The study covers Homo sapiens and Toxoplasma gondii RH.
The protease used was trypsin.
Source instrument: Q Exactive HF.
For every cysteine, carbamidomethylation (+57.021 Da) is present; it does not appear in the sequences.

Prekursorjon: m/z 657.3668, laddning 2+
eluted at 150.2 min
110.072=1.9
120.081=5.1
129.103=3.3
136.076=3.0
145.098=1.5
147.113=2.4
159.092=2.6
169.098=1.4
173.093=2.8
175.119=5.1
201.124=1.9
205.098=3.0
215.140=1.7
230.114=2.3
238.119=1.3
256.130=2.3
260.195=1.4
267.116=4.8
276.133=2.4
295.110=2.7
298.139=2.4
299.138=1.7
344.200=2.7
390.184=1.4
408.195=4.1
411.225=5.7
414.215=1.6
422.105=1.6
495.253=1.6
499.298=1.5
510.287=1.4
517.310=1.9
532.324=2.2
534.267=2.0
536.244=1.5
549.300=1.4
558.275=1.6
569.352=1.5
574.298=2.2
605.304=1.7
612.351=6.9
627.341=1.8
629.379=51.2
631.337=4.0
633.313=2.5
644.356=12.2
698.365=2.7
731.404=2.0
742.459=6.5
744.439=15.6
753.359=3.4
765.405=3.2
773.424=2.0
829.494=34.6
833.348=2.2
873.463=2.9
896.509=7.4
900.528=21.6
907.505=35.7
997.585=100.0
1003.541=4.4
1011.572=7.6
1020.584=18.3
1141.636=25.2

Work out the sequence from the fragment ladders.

The precursor ion at m/z 657.3668 carries charge 2+, so its neutral mass is 1312.719 Da.

y ions: C-terminus first, starting mass water plus a proton (19.018):
y1 175.119: +156.101 = R
y ion 532.324: +357.205 = a stretch that the mass alone does not identify
y ion 629.379: +97.055 = P
y ion 742.459: +113.080 = L/I
y ion 829.494: +87.035 = S
y ion 900.528: +71.034 = A
y ion 997.585: +97.057 = P
y ion 1141.636: +144.051 = a gap that fits G + S (order open)
Difference between MH+ and the last y ion: 172.09 = a gap that fits A + T (order open)

b ions read from the N-terminal end; the starting point is a proton (1.007):
b2 173.093: +172.086 = a gap that fits A + T (order open)
b3 230.114: +57.021 = G

Given the precursor mass, the b ion at 230.114 and the y ion at 997.585 break bonds that are 87.03 apart: S

Combined: (172.086 Da)GSPASLP(357.205 Da)R. These steps give only the mass of each gap. Mass does not tell L from I, so L stands for either.

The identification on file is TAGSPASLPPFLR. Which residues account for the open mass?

172.086: TA, 172.085 by calculation
357.205: PFL, 357.205 by calculation
Whole peptide: calculated 1312.714 Da, measured 1312.719.

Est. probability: 99%
Peak annotations: {"immonium F": 120.08, "a2+": 145.10, "int PA": 169.10, "b2+": 173.09, "y1+": 175.12, "int SL": 201.12, "b3+": 230.11, "int SPA-H2O": 238.12, "int SPA": 256.13, "b4-H2O+": 299.14, "y9++": 499.30, "y4+": 532.32, "y5-NH3+": 612.35, "y5+": 629.38, "y6+": 742.46, "y7+": 829.49, "y8+": 900.53, "y9+": 997.59, "y11+": 1141.64}